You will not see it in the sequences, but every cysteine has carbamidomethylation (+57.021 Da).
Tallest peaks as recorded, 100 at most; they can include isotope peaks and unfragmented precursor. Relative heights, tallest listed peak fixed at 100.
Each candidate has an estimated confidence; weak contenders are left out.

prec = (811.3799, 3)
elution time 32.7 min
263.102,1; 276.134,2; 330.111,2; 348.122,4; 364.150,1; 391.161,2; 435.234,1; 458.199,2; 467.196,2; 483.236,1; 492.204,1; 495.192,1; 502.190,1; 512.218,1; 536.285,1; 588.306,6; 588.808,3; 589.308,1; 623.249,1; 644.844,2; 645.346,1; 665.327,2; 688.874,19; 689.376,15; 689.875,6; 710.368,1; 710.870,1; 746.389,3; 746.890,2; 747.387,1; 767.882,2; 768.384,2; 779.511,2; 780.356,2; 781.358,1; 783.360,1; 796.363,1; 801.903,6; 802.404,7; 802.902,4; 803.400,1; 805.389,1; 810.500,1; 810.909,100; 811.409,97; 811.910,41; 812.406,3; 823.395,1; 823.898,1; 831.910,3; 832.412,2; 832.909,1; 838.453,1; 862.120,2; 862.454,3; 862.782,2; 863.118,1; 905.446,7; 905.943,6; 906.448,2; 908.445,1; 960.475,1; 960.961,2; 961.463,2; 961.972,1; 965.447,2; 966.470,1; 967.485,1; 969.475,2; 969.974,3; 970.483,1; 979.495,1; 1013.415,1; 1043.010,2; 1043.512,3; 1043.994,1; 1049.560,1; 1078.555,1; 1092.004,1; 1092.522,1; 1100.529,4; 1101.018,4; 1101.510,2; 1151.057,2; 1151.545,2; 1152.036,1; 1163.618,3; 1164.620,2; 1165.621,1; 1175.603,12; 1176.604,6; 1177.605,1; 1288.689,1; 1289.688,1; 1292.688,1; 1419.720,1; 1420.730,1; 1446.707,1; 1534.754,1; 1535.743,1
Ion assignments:
ion	m/z
DF internal	263.10
FQ internal	276.13
b3-H2O	330.11
b3	348.12
TDF internal	364.15
DFQ internal	391.16
y3	435.23
a4	467.20
y8(2+)	483.24
b4	495.19
y4	536.29
y10(2+)	588.31
y10(2+) iso1	588.81
y10(2+) iso2	589.31
b5	623.25
y11(2+)	644.84
y11(2+) iso1	645.35
y5	665.33
y12(2+)	710.37
y12(2+) iso1	710.87
y13(2+)	767.88
y13(2+) iso1	768.38
y6	780.36
y6 iso1	781.36
y14-NH3(2+)	823.40
y14-NH3(2+) iso1	823.90
y14(2+)	831.91
y14(2+) iso1	832.41
y14(2+) iso2	832.91
y15(2+)	905.45
y15(2+) iso1	905.94
y15(2+) iso2	906.45
y7	908.45
y16-H2O(2+)	960.48
y16-NH3(2+)	960.96
y16-NH3(2+) iso1	961.46
y16-NH3(2+) iso2	961.97
y16(2+)	969.48
y16(2+) iso1	969.97
y16(2+) iso2	970.48
b8	1013.42
y17(2+)	1043.01
y17(2+) iso1	1043.51
y9	1078.56
y18-NH3(2+)	1092.00
y18(2+)	1100.53
y19(2+)	1151.06
y10	1175.60
y10 iso1	1176.60
y10 iso2	1177.61
y11	1288.69
y11 iso1	1289.69
y12	1419.72
y12 iso1	1420.73
y13	1534.75
Rank 1: MTDFQFQDMLPLGKDETPYR
Estimated confidence: 0.99
Explained intensity: 25%
Bonds covered: 17 of 19
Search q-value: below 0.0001
Precursor neutral mass: 2431.118 Da

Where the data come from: Sample organism: Myxococcus xanthus. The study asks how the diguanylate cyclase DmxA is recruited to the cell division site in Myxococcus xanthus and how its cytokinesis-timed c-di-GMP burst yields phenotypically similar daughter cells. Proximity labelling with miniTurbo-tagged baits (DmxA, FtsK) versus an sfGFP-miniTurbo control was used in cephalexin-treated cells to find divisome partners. Experimental condition: material: cells; treatment: biotin 100 µM and cephalexin 35 µg/ml; time: 4 h; medium: 1% CTT liquid medium; extract: streptavidin enrichment of biotinylated proteins, on-bead tryptic digest. Peptides were generated by digestion with trypsin. Recorded with HCD fragmentation (instrument: Orbitrap Exploris 480).